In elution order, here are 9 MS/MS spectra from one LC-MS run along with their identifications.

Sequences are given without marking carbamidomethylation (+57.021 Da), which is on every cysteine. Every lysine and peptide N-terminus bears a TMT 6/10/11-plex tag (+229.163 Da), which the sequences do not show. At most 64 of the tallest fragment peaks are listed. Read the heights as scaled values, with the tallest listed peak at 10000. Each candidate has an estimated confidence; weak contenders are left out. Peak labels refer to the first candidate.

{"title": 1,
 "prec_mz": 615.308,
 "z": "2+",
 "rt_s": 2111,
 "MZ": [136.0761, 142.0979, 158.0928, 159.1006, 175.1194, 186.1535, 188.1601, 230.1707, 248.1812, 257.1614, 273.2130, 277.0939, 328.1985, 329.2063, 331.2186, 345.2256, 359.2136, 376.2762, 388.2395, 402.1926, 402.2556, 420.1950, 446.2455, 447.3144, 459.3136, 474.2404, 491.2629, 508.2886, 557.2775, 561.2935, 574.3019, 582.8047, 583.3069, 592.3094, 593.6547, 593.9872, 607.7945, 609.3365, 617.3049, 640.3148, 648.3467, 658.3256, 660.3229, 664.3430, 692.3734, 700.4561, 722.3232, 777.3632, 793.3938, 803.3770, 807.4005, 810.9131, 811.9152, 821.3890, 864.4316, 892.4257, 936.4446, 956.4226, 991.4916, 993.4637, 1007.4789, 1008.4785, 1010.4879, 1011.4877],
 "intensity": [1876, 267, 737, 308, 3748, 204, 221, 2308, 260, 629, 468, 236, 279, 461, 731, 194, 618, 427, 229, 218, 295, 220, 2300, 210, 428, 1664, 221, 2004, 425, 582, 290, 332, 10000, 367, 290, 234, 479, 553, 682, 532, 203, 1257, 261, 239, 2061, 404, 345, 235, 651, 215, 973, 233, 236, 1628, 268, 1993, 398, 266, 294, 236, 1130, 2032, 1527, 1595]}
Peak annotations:
p-CH4SO(2+): 583.3069
y1: 175.1194
tag ion: 230.1707
a2: 446.2455
y6-CH4SO: 692.3734
y4: 508.2886
b6-CH4SO: 892.4257
imm. Y: 136.0761
b2: 474.2404
b5-CH4SO: 821.3890
b4-CH4SO: 658.3256
y7-CH4SO: 807.4005
y1-NH3: 158.0928
a1: 331.2186
y2-NH3: 257.1614
b1: 359.2136
y5: 609.3365
b3-CH4SO: 557.2775
y5-NH3: 592.3094
b4: 722.3232
b7-CH4SO: 991.4916
y3-NH3: 328.1985
b6: 956.4226
y4-NH3: 491.2629
y3: 345.2256
Candidate peptides:
- EDM(ox)TYAVR [confident]
Intensity explained: 68%; Cleavages seen: 7 of 7; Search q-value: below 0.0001; Protein: Serine/arginine-rich splicing factor 1 (Srsf1, Q6PDM2); Taxon: Mus musculus

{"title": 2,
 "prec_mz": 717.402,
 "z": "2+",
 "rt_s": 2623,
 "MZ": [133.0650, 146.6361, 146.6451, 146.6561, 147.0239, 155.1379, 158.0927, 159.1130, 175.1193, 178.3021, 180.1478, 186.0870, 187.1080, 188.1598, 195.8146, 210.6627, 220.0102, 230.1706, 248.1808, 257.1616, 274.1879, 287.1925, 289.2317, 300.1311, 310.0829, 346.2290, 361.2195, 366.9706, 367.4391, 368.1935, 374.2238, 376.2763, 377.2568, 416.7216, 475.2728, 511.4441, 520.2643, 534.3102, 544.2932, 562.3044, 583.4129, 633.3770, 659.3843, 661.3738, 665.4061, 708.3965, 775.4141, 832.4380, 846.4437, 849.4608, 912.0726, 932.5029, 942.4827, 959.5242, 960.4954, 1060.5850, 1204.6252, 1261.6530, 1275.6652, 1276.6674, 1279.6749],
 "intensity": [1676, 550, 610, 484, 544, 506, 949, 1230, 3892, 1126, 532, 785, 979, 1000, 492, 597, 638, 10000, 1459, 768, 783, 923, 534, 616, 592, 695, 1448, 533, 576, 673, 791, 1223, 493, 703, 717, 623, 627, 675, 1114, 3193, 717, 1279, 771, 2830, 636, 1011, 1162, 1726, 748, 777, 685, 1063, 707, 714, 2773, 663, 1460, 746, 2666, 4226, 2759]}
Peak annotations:
tag ion: 230.1706
y1: 175.1193
b4: 562.3044
b5: 661.3738
b8: 960.4954
b7: 832.4380
y3: 361.2195
a5: 633.3770
b6: 775.4141
b4-H2O: 544.2932
a8: 932.5029
p-H2O(2+): 708.3965
y1-NH3: 158.0927
b1: 287.1925
b2: 374.2238
y2: 274.1879
y6: 659.3843
y2-NH3: 257.1616
b3: 475.2728
y9: 959.5242
b8-H2O: 942.4827
a2: 346.2290
a4: 534.3102
y10: 1060.5850
NGQ internal: 300.1311
Candidate peptides:
- GSTSVNGQISVR [confident]
Intensity explained: 54%; Cleavages seen: 11 of 11; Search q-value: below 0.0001; Protein: Laminin subunit alpha-5 (Lama5, Q61001); Taxon: Mus musculus

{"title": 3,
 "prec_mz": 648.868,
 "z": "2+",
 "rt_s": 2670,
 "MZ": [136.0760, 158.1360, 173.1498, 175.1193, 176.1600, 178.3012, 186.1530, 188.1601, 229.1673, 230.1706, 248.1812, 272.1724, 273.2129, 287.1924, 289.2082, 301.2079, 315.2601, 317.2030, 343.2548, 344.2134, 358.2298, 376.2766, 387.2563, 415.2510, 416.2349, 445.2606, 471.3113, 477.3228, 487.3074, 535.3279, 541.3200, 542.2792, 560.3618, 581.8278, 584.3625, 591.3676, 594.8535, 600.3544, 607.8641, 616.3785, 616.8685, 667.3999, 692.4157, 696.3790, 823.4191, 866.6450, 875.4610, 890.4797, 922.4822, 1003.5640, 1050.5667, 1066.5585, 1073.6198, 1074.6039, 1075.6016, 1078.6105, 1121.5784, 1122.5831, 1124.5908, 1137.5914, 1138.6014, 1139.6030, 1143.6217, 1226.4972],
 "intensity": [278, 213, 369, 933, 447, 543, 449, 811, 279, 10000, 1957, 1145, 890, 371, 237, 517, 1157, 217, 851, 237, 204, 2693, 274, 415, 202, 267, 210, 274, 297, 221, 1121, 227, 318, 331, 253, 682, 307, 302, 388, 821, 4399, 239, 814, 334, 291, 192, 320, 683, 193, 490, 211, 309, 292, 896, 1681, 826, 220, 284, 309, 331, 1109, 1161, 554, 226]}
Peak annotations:
tag ion: 230.1706
p-CH4SO(2+): 616.8685
y1: 376.2766
a1: 315.2601
b3-CH4SO: 541.3200
b1: 343.2548
y4: 692.4157
y6-CH4SO: 890.4797
y3: 591.3676
y2: 477.3228
Candidate peptides:
- LM(ox)DTNTK [probable]
Intensity explained: 47%; Cleavages seen: 5 of 6; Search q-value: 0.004; Protein: Serine/threonine-protein kinase mTOR (Mtor, Q9JLN9); Taxon: Mus musculus

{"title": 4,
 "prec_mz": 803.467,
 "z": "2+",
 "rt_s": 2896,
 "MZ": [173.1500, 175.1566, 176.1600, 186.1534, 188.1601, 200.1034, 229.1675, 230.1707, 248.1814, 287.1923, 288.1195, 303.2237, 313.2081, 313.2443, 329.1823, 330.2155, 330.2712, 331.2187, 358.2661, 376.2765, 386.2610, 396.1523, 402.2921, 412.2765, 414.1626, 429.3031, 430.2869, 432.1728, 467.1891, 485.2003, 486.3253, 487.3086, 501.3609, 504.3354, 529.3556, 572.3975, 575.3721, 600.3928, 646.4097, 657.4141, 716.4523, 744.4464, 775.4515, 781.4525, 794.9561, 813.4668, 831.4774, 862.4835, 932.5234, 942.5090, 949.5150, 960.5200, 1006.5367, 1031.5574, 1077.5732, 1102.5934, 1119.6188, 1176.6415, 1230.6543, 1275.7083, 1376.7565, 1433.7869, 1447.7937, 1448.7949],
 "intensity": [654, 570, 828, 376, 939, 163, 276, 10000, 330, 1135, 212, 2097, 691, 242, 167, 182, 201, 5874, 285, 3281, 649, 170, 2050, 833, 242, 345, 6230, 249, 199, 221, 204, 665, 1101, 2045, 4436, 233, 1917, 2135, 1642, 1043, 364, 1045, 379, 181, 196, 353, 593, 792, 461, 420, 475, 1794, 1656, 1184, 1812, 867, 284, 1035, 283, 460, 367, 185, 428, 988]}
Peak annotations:
tag ion: 230.1707
b2: 430.2869
b1: 331.2187
b3: 529.3556
y1: 376.2765
b4: 600.3928
a1: 303.2237
a2: 402.2921
y2: 504.3354
y3: 575.3721
y9: 1077.5732
b8: 960.5200
y8: 1006.5367
y4: 646.4097
b9: 1031.5574
a3: 501.3609
b6: 744.4464
b5: 657.4141
y10: 1176.6415
b10: 1102.5934
b2-H2O: 412.2765
y6: 862.4835
y2-NH3: 487.3086
b7: 831.4774
y7: 949.5150
a8: 932.5234
y11: 1275.7083
b8-H2O: 942.5090
y5: 775.4515
a6: 716.4523
b7-H2O: 813.4668
y1-H2O: 358.2661
b11: 1230.6543
a4: 572.3975
SEA internal: 288.1195
y2-H2O: 486.3253
p-NH3(2+): 794.9561
AQ internal: 200.1034
Candidate peptides:
- TVVAGSSEAAQK [confident]
Intensity explained: 85%; Cleavages seen: 11 of 11; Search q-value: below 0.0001; Protein: Putative hydrolase DDAH2 (Ddah2, Q99LD8); Taxon: Mus musculus

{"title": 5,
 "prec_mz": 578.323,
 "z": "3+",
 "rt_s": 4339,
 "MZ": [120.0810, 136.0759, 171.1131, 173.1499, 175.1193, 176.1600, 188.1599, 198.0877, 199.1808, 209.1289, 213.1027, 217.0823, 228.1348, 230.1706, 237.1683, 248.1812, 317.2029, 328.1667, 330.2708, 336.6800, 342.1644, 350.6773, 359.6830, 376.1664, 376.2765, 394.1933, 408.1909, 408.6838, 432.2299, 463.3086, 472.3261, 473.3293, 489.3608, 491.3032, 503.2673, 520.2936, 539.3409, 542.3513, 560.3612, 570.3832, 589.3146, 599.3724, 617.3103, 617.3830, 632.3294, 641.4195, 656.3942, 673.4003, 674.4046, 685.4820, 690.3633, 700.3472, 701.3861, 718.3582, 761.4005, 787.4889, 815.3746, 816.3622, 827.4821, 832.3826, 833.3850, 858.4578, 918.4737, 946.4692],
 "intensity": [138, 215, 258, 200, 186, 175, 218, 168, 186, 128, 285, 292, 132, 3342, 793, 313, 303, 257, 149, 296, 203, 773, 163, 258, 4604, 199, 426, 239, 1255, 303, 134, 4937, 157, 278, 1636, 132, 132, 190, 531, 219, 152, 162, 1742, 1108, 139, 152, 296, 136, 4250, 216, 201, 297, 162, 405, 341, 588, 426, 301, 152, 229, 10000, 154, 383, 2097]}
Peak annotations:
b6: 833.3850
y2: 473.3293
y1: 376.2765
y5: 674.4046
tag ion: 230.1706
b7: 946.4692
b4: 617.3103
b3: 503.2673
b2: 432.2299
y4: 617.3830
y2(2+): 237.1683
y6: 787.4889
y3: 560.3612
b6-H2O: 815.3746
b5: 718.3582
a7: 918.4737
b1: 317.2029
b6-NH3: 816.3622
b5-H2O: 700.3472
y5-H2O: 656.3942
TD internal: 217.0823
IG internal: 171.1131
a5: 690.3633
y3-H2O: 542.3513
y4-H2O: 599.3724
a4: 589.3146
IGG internal: 228.1348
Candidate peptides:
- SDANTDLIGGSPK [confident]
Intensity explained: 83%; Cleavages seen: 12 of 12; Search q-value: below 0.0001; Protein: Monocarboxylate transporter 1 (Slc16a1, P53986); Taxon: Mus musculus

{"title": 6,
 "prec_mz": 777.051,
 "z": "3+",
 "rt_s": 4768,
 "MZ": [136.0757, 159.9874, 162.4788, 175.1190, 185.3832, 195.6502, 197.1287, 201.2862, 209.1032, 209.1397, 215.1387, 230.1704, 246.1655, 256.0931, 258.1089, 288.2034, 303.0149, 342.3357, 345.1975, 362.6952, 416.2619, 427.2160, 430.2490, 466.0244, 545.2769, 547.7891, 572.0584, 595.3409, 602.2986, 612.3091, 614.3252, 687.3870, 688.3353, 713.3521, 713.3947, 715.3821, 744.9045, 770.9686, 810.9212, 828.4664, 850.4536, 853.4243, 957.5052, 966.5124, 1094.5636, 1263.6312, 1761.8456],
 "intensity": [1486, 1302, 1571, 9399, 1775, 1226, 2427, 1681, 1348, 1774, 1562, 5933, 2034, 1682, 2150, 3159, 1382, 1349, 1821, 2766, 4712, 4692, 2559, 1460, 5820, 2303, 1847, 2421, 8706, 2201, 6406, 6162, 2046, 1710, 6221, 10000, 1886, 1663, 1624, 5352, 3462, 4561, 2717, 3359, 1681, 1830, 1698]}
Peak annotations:
b5: 715.3821
y1: 175.1190
b4: 602.2986
y5-CH4SO: 614.3252
y6-CH4SO: 713.3947
a5: 687.3870
tag ion: 230.1704
b3: 545.2769
b6: 828.4664
y3: 416.2619
y7-CH4SO: 850.4536
b7: 957.5052
b2: 430.2490
Candidate peptides:
- AEDGILENGTDAHVM(ox)DLQR [probable]
Intensity explained: 53%; Cleavages seen: 8 of 18; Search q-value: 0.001

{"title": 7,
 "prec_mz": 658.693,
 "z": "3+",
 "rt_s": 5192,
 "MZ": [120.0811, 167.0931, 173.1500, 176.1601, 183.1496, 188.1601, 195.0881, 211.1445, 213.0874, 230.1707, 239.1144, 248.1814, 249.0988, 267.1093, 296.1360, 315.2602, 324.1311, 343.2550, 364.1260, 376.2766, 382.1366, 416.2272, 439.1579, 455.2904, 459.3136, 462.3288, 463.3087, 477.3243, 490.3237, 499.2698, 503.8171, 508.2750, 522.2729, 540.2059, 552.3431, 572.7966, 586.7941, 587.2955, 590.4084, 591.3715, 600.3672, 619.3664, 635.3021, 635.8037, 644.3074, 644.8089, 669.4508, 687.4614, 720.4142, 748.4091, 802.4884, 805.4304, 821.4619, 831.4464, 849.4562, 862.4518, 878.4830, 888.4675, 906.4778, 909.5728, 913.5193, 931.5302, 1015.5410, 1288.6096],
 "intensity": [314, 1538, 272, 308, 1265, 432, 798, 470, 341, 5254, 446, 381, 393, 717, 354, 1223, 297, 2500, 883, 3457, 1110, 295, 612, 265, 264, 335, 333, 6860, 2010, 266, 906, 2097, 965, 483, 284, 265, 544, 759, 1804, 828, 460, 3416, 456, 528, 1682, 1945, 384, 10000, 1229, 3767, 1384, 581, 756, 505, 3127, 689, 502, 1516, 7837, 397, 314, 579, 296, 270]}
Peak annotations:
y4: 687.4614
b6: 906.4778
y2: 477.3243
tag ion: 230.1707
b4: 748.4091
y1: 376.2766
b3: 619.3664
b5: 849.4562
b1: 343.2550
b2: 490.3237
b9(2+) isotope: 644.8089
y3: 590.4084
b9(2+): 644.3074
GH-CO internal: 167.0931
b6-H2O: 888.4675
y5: 802.4884
PI-CO internal: 183.1496
a4: 720.4142
a1: 315.2602
HED internal: 382.1366
b7(2+): 522.2729
HED-H2O internal: 364.1260
a3: 591.3715
GH internal: 195.0881
b8(2+) isotope: 587.2955
a5: 821.4619
HE internal: 267.1093
GHED internal: 439.1579
y6: 931.5302
b8(2+): 586.7941
b9-H2O(2+) isotope: 635.8037
b5-H2O: 831.4464
a6: 878.4830
PI internal: 211.1445
b9-H2O(2+): 635.3021
HE-CO internal: 239.1144
HE-H2O internal: 249.0988
y4-H2O: 669.4508
TGH internal: 296.1360
DP internal: 213.0874
a2: 462.3288
imm. F: 120.0811
y6-H2O: 913.5193
GHE internal: 324.1311
y2-H2O: 459.3136
Candidate peptides:
- LFEETGHEDPITK [confident]
Intensity explained: 89%; Cleavages seen: 12 of 12; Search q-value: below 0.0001; Protein: Prolyl endopeptidase-like (Prepl, Q8C167); Taxon: Mus musculus

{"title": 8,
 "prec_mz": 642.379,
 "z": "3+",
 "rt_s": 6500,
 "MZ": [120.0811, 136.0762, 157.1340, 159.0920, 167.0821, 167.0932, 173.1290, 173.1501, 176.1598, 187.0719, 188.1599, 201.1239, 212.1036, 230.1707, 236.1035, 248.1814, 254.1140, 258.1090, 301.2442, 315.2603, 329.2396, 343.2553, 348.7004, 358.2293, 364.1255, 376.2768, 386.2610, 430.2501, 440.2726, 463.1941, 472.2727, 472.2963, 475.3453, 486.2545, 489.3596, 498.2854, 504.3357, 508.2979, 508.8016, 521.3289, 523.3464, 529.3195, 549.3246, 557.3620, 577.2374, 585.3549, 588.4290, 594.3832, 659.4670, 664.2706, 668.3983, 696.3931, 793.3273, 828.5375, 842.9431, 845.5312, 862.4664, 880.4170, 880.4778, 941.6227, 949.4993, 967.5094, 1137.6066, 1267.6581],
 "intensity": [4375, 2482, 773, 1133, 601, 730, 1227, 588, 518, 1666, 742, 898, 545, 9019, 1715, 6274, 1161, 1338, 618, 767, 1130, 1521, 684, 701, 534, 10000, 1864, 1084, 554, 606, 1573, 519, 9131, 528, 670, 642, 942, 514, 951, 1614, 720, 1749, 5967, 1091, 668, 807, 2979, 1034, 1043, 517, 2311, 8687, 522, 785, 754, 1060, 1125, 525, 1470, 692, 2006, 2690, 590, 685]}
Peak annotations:
y1: 376.2768
y2: 475.3453
tag ion: 230.1707
b4: 696.3931
b3: 549.3246
imm. F: 120.0811
y3: 588.4290
b7: 967.5094
imm. Y: 136.0762
a4: 668.3983
b7-H2O: 949.4993
b2: 386.2610
GE internal: 187.0719
a3: 521.3289
b6: 880.4778
GEA internal: 258.1090
SL-CO internal: 173.1290
b1: 329.2396
b6-H2O: 862.4664
y6: 845.5312
y4: 659.4670
SL internal: 201.1239
a1: 301.2442
b9: 1137.6066
Candidate peptides:
- VGYFPSSLGEAIVK [confident]
Intensity explained: 66%; Cleavages seen: 12 of 13; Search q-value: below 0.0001; Protein: Caskin-1 (Caskin1, Q6P9K8); Taxon: Mus musculus

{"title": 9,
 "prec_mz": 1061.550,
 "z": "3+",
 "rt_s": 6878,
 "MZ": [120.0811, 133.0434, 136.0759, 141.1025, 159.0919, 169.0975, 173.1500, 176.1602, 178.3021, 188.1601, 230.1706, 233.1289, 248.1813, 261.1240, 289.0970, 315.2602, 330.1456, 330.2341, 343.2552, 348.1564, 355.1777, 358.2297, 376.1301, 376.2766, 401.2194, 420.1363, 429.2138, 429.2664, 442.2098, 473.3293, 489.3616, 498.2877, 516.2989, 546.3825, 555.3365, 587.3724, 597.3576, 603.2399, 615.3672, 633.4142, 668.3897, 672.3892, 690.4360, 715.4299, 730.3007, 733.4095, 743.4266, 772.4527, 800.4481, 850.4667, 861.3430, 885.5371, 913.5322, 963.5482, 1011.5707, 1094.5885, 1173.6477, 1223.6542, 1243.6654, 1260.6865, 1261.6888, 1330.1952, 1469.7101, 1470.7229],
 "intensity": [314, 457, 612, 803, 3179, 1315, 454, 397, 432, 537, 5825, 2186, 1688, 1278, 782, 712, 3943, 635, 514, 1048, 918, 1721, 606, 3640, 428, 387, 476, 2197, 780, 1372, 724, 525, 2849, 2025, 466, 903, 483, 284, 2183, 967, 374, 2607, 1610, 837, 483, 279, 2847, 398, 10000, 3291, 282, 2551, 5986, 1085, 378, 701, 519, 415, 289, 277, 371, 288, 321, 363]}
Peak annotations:
b7: 800.4481
b8: 913.5322
tag ion: 230.1706
PYS-H2O internal: 330.1456
y1: 376.2766
y6: 850.4667
imm. W: 159.0919
b3: 516.2989
b6: 743.4266
b5: 672.3892
a8: 885.5371
b2: 429.2664
PY-CO internal: 233.1289
b4: 615.3672
y3: 546.3825
b1: 358.2297
y5: 690.4360
PA internal: 169.0975
PY internal: 261.1240
y7: 963.5482
PYS internal: 348.1564
y4: 633.4142
PAW internal: 355.1777
a4: 587.3724
a6: 715.4299
PA-CO internal: 141.1025
CQ internal: 289.0970
PAWS internal: 442.2098
y2: 489.3616
y8: 1094.5885
a1: 330.2341
imm. Y: 136.0759
SCQ internal: 376.1301
b3-H2O: 498.2877
b10: 1173.6477
PAWSCQ internal: 730.3007
b4-H2O: 597.3576
imm. C(cam): 133.0434
a7: 772.4527
CQM internal: 420.1363
b11 isotope: 1261.6888
y11 isotope: 1470.7229
y11: 1469.7101
b11-NH3: 1243.6654
b11: 1260.6865
Candidate peptides:
- QASVGAGIPYSVPAWSCQMICGSGLK [confident]
Intensity explained: 88%; Cleavages seen: 19 of 25; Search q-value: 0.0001

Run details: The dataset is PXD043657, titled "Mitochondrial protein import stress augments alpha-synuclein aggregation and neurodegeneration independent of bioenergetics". The material is from Mus musculus. Sample details: material: spinal cord, Triton X-100 insoluble fraction; extract: 0.5% Triton X-100 insoluble fraction. Digestion protease: trypsin. Acquisition instrument: Orbitrap Fusion Lumos.